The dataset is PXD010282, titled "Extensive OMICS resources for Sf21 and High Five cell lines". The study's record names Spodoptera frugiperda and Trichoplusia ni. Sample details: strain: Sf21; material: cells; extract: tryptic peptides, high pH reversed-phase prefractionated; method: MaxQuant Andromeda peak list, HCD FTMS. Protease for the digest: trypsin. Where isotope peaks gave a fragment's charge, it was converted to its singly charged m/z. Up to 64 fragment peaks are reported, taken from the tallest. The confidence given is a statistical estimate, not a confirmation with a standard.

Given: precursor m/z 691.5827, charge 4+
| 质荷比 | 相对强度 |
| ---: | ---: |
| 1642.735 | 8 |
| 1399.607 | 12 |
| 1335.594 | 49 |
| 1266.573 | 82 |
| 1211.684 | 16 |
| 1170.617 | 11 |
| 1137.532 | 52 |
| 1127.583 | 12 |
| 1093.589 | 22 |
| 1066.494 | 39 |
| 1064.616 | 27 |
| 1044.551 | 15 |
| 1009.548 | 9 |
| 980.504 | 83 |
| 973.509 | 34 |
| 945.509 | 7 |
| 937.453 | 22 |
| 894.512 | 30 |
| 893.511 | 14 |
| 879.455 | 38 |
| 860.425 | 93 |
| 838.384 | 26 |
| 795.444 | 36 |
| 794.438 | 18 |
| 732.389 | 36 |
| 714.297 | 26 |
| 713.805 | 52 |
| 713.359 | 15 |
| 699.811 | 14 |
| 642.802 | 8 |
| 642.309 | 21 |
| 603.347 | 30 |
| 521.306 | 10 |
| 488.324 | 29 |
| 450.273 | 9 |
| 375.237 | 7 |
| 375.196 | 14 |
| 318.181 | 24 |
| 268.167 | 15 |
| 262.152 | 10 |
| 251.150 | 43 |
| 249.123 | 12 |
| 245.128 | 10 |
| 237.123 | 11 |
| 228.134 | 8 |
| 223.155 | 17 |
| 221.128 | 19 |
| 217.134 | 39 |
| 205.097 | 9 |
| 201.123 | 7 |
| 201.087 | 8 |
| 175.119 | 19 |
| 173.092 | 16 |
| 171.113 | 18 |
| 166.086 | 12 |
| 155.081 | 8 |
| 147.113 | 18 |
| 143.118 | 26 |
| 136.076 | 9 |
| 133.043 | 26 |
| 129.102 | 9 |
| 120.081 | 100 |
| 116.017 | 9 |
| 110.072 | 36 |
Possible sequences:
1. HLAEYSHVEAEC(cam)PFITFEDLLSR (0.99)
Modified residues: carbamidomethylation on C12
Monoisotopic mass: 2762.3010 Da
Precursor mass error: +0.2 ppm
Share of listed intensity explained: 54%
From protein: Asparagine--tRNA ligase, cytoplasmic (LOC118274672, A0A2H1VNU9)
Protein's organism: Spodoptera frugiperda
Ions assigned:
110.072 immonium H
120.081 immonium F
133.043 immonium C(cam)
136.076 immonium Y
173.092 int(AE-CO)
175.119 y1
201.087 int(AE)
201.123 int(LS)
221.128 int(TF-CO)
223.155 a2
245.128 y2-NH3
249.123 int(TF)
251.150 b2
262.152 y2
375.237 y3
488.324 y4
603.347 y5
713.805 b12^2+
732.389 y6
838.384 b7
879.455 y7
937.453 b8
980.504 y8
1066.494 b9
1093.589 y9
1137.532 b10
1266.573 b11